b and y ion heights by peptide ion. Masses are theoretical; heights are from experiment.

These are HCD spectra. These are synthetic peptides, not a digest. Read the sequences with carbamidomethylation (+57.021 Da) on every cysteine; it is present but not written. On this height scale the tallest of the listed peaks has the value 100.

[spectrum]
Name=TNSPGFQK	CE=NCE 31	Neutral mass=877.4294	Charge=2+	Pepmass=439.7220
| Product m/z | norm. int. | assignment |
| ---: | ---: | ---: |
| 147.113 | 50 | y1 |
| 216.098 | 93 | b2 |
| 240.134 | 9 | y4++ |
| 275.171 | 22 | y2 |
| 288.661 | 7 | y5++ |
| 303.130 | 21 | b3 |
| 332.177 | 8 | y6++ |
| 400.183 | 9 | b4 |
| 457.204 | 1 | b5 |
| 479.261 | 29 | y4 |
| 576.314 | 81 | y5 |
| 663.346 | 100 | y6 |
| 732.331 | 2 | b7 |
| 777.389 | 16 | y7 |

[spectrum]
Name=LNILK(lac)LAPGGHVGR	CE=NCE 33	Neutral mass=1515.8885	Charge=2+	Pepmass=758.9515
| Product m/z | norm. int. | assignment |
| ---: | ---: | ---: |
| 175.119 | 7 | y1 |
| 228.134 | 61 | b2 |
| 232.140 | 5 | y2 |
| 331.209 | 3 | y3 |
| 340.185 | 2 | y7++ |
| 341.218 | 41 | b3 |
| 454.302 | 8 | b4 |
| 468.268 | 2 | y4 |
| 525.289 | 1 | y5 |
| 532.304 | 2 | y10++ |
| 582.311 | 5 | y6 |
| 588.846 | 2 | y11++ |
| 654.419 | 12 | b5 |
| 679.363 | 100 | y7 |
| 750.401 | 70 | y8 |
| 767.503 | 3 | b6 |
| 838.540 | 2 | b7 |
| 863.485 | 74 | y9 |
| 1063.601 | 51 | y10 |
| 1176.685 | 26 | y11 |
| 1186.694 | 1 | b11 |
| 1289.769 | 5 | y12 |

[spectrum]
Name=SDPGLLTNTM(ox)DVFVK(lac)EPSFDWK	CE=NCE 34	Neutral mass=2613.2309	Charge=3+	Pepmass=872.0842
| Product m/z | norm. int. | assignment |
| ---: | ---: | ---: |
| 147.113 | 52 | y1 |
| 333.192 | 34 | y2 |
| 448.219 | 17 | y3 |
| 470.225 | 14 | b5 |
| 583.309 | 18 | b6 |
| 595.287 | 18 | y4 |
| 682.320 | 10 | y5 |
| 779.372 | 100 | y6 |
| 908.415 | 34 | y7 |
| 1108.531 | 37 | y8 |
| 1207.599 | 17 | y9 |
| 1260.578 | 37 | b12 |
| 1354.668 | 15 | y10 |

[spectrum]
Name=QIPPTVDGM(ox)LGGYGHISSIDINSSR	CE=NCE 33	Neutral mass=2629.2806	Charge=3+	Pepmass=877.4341
| Product m/z | norm. int. | assignment |
| ---: | ---: | ---: |
| 175.119 | 26 | y1 |
| 242.150 | 18 | b2 |
| 463.226 | 8 | y4 |
| 576.310 | 36 | y5 |
| 614.818 | 6 | y11++ |
| 643.328 | 8 | y12++ |
| 691.337 | 17 | y6 |
| 804.421 | 8 | y7 |
| 808.420 | 7 | b8 |
| 891.453 | 23 | y8 |
| 940.452 | 9 | y18++ |
| 978.485 | 100 | y9 |
| 997.965 | 8 | y19++ |
| 1091.569 | 41 | y10 |
| 1098.024 | 6 | y21++ |
| 1146.550 | 19 | y22++ |
| 1182.582 | 16 | b12 |
| 1195.076 | 35 | y23++ |
| 1228.628 | 7 | y11 |
| 1285.650 | 12 | y12 |
| 1539.726 | 6 | b15 |
| 1562.756 | 9 | y15 |

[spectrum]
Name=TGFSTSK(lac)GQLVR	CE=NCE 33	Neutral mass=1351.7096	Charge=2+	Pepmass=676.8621
| Product m/z | norm. int. | assignment |
| ---: | ---: | ---: |
| 159.076 | 20 | b2 |
| 175.119 | 100 | y1 |
| 274.187 | 4 | y2 |
| 306.145 | 5 | b3 |
| 387.271 | 5 | y3 |
| 483.730 | 27 | b9++ |
| 572.352 | 16 | y5 |
| 772.468 | 6 | y6 |
| 859.500 | 13 | y7 |
| 960.547 | 14 | y8 |
| 966.453 | 36 | b9 |
| 1047.579 | 24 | y9 |

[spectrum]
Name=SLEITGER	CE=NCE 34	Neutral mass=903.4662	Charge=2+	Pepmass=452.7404
| Product m/z | norm. int. | assignment |
| ---: | ---: | ---: |
| 175.119 | 89 | y1 |
| 201.123 | 55 | b2 |
| 304.162 | 3 | y2 |
| 330.166 | 13 | b3 |
| 361.183 | 23 | y3 |
| 462.231 | 53 | y4 |
| 575.315 | 59 | y5 |
| 704.357 | 100 | y6 |

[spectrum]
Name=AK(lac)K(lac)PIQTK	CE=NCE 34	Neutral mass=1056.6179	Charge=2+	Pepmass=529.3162
| Product m/z | norm. int. | assignment |
| ---: | ---: | ---: |
| 147.113 | 9 | y1 |
| 248.160 | 11 | y2 |
| 272.160 | 38 | b2 |
| 293.682 | 1 | y5++ |
| 376.219 | 17 | y3 |
| 393.740 | 5 | y6++ |
| 456.263 | 1 | b7++ |
| 472.277 | 25 | b3 |
| 489.303 | 9 | y4 |
| 493.798 | 10 | y7++ |
| 569.329 | 3 | b4 |
| 586.356 | 100 | y5 |
| 682.413 | 1 | b5 |
| 786.472 | 71 | y6 |
| 810.472 | 1 | b6 |
| 986.588 | 1 | y7 |

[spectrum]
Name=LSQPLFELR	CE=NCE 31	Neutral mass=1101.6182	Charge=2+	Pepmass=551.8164
| Product m/z | norm. int. | assignment |
| ---: | ---: | ---: |
| 175.119 | 32 | y1 |
| 201.123 | 17 | b2 |
| 282.661 | 1 | y4++ |
| 288.203 | 21 | y2 |
| 329.182 | 2 | b3 |
| 339.203 | 10 | y5++ |
| 387.729 | 11 | y6++ |
| 417.246 | 11 | y3 |
| 564.314 | 19 | y4 |
| 677.398 | 14 | y5 |
| 774.451 | 100 | y6 |
| 902.509 | 9 | y7 |
| 928.514 | 1 | b8 |
| 989.541 | 13 | y8 |

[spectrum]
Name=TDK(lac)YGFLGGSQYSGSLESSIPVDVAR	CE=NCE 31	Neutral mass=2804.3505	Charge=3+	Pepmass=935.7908
| Product m/z | norm. int. | assignment |
| ---: | ---: | ---: |
| 175.119 | 35 | y1 |
| 217.082 | 1 | b2 |
| 246.156 | 3 | y2 |
| 328.690 | 6 | y6++ |
| 345.224 | 20 | y3 |
| 417.198 | 30 | b3 |
| 460.251 | 11 | y4 |
| 477.732 | 12 | b8++ |
| 559.320 | 3 | y5 |
| 580.261 | 2 | b4 |
| 613.788 | 4 | b11++ |
| 637.283 | 17 | b5 |
| 656.373 | 100 | y6 |
| 665.354 | 1 | y13++ |
| 695.320 | 3 | b12++ |
| 769.457 | 17 | y7 |
| 784.351 | 4 | b6 |
| 856.489 | 17 | y8 |
| 897.435 | 5 | b7 |
| 926.458 | 5 | y18++ |
| 931.926 | 5 | b17++ |
| 943.521 | 40 | y9 |
| 975.442 | 5 | b18++ |
| 1011.478 | 1 | b9 |
| 1072.563 | 23 | y10 |
| 1075.500 | 8 | b20++ |
| 1098.510 | 1 | b10 |
| 1185.647 | 1 | y11 |
| 1226.569 | 1 | b11 |
| 1280.608 | 3 | b24++ |
| 1389.632 | 1 | b12 |
| 1416.733 | 1 | y14 |
| 1476.664 | 1 | b13 |

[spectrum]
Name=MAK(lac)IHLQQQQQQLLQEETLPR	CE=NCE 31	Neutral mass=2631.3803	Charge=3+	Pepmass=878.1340
| Product m/z | norm. int. | assignment |
| ---: | ---: | ---: |
| 175.119 | 27 | y1 |
| 203.085 | 8 | b2 |
| 272.172 | 77 | y2 |
| 327.176 | 4 | b5++ |
| 383.718 | 1 | b6++ |
| 385.256 | 43 | y3 |
| 403.201 | 40 | b3 |
| 447.747 | 5 | b7++ |
| 486.303 | 30 | y4 |
| 511.776 | 5 | b8++ |
| 516.285 | 7 | b4 |
| 575.805 | 12 | b9++ |
| 615.346 | 36 | y5 |
| 639.835 | 14 | b10++ |
| 653.344 | 22 | b5 |
| 703.864 | 18 | b11++ |
| 741.899 | 2 | y12++ |
| 744.389 | 52 | y6 |
| 766.428 | 22 | b6 |
| 767.893 | 20 | b12++ |
| 824.435 | 17 | b13++ |
| 872.447 | 100 | y7 |
| 880.977 | 3 | b14++ |
| 894.487 | 31 | b7 |
| 985.531 | 80 | y8 |
| 1009.528 | 1 | b16++ |
| 1022.545 | 25 | b8 |
| 1059.059 | 4 | y17++ |
| 1098.615 | 42 | y9 |
| 1150.604 | 26 | b9 |
| 1226.674 | 28 | y10 |
| 1278.662 | 17 | b10 |
| 1354.733 | 11 | y11 |
| 1406.721 | 7 | b11 |
| 1482.791 | 4 | y12 |
| 1534.779 | 3 | b12 |
| 1610.850 | 1 | y13 |
| 1647.864 | 5 | b13 |
| 1760.948 | 1 | b14 |

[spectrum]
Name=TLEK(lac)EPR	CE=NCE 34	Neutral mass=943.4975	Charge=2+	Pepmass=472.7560
| Product m/z | norm. int. | assignment |
| ---: | ---: | ---: |
| 175.119 | 100 | y1 |
| 215.139 | 36 | b2 |
| 272.172 | 25 | y2 |
| 401.214 | 6 | y3 |
| 422.232 | 6 | y6++ |
| 601.330 | 20 | y4 |
| 730.373 | 50 | y5 |
| 843.457 | 9 | y6 |